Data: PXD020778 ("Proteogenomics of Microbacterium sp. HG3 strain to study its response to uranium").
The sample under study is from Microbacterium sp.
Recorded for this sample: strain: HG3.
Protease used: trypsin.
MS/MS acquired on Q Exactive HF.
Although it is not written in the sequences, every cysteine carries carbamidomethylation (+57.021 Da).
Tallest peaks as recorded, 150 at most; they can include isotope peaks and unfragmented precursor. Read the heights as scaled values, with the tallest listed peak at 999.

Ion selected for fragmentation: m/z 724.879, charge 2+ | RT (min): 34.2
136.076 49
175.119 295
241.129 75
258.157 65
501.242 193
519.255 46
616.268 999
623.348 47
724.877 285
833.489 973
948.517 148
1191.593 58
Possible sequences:
#1 TRQDDPLYLTAR | fairly confident, 90%
Modified residues: none
Explained intensity: 99%
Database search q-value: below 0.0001
Annotated peaks: 136.08 = imm. Y | 175.12 = y(1) | 241.13 = b(2)-NH3 | 258.16 = b(2) | 501.24 = b(4) | 616.27 = b(5) | 623.35 = y(5) | 724.88 = precursor++ | 833.49 = y(7) | 948.52 = y(8) | 1191.59 = y(10)